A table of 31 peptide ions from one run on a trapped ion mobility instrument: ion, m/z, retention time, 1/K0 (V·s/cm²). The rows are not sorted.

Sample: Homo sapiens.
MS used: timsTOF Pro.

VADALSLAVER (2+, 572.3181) RT 53.4 min; 1/K0 = 0.872
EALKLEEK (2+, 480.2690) RT 21.6 min; 1/K0 = 0.855
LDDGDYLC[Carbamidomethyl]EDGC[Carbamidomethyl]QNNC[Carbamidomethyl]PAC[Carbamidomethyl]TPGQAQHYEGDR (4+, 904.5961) RT 46.4 min; 1/K0 = 0.910
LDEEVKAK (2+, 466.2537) RT 18.1 min; 1/K0 = 0.809
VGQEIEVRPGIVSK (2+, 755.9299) RT 40.7 min; 1/K0 = 1.042
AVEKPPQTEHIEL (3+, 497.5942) RT 40.7 min; 1/K0 = 0.807
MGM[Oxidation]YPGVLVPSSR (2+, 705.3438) RT 56.8 min; 1/K0 = 0.981
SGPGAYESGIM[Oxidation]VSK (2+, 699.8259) RT 37.0 min; 1/K0 = 0.965
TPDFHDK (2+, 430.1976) RT 11.1 min; 1/K0 = 0.758
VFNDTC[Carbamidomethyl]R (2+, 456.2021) RT 17.5 min; 1/K0 = 0.790
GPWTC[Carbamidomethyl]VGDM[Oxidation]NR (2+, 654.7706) RT 35.3 min; 1/K0 = 0.935
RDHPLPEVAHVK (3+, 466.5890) RT 21.9 min; 1/K0 = 0.792
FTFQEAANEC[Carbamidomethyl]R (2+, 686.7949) RT 42.3 min; 1/K0 = 0.939
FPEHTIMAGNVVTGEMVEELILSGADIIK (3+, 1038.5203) RT 107.8 min; 1/K0 = 1.119
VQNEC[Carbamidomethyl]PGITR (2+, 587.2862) RT 23.1 min; 1/K0 = 0.873
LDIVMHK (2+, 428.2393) RT 30.6 min; 1/K0 = 0.781
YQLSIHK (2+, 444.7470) RT 26.5 min; 1/K0 = 0.779
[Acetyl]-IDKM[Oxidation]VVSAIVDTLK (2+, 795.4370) RT 58.6 min; 1/K0 = 1.040
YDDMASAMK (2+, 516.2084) RT 31.2 min; 1/K0 = 0.822
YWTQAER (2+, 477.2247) RT 23.8 min; 1/K0 = 0.817
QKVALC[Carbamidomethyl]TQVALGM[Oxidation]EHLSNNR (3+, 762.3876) RT 52.0 min; 1/K0 = 0.920
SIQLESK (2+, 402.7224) RT 20.9 min; 1/K0 = 0.763
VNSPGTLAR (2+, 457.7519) RT 22.2 min; 1/K0 = 0.803
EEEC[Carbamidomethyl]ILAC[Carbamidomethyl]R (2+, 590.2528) RT 35.7 min; 1/K0 = 0.905
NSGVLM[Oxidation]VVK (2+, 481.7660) RT 36.2 min; 1/K0 = 0.809
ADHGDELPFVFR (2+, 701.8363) RT 63.9 min; 1/K0 = 0.971
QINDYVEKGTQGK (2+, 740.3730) RT 27.4 min; 1/K0 = 1.037
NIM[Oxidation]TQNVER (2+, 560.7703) RT 19.9 min; 1/K0 = 0.845
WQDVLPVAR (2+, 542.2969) RT 55.7 min; 1/K0 = 0.865
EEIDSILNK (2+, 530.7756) RT 47.6 min; 1/K0 = 0.856
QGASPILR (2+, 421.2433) RT 25.8 min; 1/K0 = 0.760